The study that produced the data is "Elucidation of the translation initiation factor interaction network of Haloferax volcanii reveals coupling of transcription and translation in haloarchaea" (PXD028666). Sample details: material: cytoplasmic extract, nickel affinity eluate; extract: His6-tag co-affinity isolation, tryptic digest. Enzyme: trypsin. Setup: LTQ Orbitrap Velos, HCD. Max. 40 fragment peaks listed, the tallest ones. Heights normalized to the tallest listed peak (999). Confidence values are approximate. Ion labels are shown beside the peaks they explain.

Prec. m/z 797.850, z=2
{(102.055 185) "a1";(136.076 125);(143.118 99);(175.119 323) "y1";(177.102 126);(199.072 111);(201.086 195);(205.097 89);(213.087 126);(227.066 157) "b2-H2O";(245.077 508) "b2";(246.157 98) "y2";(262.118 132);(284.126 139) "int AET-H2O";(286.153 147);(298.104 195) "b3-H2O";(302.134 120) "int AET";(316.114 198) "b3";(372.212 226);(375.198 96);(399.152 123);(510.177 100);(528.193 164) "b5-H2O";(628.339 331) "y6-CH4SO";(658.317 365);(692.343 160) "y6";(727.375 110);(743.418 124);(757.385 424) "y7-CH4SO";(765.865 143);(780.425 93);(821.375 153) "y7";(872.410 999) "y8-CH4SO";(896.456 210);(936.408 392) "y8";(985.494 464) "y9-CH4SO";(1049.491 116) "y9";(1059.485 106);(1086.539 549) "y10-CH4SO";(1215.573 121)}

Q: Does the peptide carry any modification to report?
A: Yes, modified as follows: oxidation on M12.

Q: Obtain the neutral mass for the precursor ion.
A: The neutral mass is 1593.685 Da, from (m/z − 1.00728) × 2.

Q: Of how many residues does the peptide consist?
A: Peptide length = 14 residues.

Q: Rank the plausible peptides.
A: EDAETIDEGLEM(ox)AR, probability 0.98

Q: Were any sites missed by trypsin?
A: No.

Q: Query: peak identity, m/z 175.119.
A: Assignment for m/z 175.119: y1, i.e. the last residue (R), charge 1+.